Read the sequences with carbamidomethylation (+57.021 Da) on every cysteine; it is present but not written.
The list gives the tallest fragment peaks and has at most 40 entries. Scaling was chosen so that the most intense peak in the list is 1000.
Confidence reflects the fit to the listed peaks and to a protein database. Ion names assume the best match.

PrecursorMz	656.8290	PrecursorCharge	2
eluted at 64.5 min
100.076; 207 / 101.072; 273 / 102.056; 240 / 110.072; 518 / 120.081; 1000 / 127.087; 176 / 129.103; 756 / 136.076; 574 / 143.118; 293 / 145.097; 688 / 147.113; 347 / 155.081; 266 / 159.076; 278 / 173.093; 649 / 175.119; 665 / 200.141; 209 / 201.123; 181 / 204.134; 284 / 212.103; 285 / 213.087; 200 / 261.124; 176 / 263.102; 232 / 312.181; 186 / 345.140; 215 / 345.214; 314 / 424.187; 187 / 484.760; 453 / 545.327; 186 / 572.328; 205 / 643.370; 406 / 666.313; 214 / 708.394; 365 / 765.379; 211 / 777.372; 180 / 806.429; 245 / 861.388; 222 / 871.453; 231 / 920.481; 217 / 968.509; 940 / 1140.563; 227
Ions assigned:
147.113,y1
204.134,y2
545.327,y5
708.394,y6
871.453,y7
968.509,y8
484.760,y8^2+
1140.563,y10
173.093,b2
345.140,b4
129.103,y1-H2O
155.081,b2-H2O
212.103,b3-H2O
424.187,b5-H2O
145.097,a2
159.076,internal TG
213.087,internal DP
261.124,internal PY
666.313,internal PYYLE
765.379,internal PYYLEV
102.056,imm. E
136.076,imm. Y
Top hit: ATGDPYYLEVGK
Match probability: 0.99
PTMs: none | Intensity explained: 58% | Cleavages seen: 7 of 11 | Protein match: ER degradation-enhancing alpha-mannosidase-like protein 3 (EDEM3, Q9BZQ6) | Taxon: Homo sapiens | Neutral mass: 1311.643 Da

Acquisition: Species: Homo sapiens. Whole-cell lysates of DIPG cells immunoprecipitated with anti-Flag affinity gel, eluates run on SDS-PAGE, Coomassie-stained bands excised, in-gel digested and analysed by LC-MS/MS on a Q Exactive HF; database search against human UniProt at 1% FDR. Sample conditions: material: anti-Flag immunoprecipitate from whole-cell lysate; extract: Flag affinity pull-down, SDS-PAGE gel bands. Cleavage enzyme: trypsin. Instrument: Q Exactive HF; fragmentation: HCD.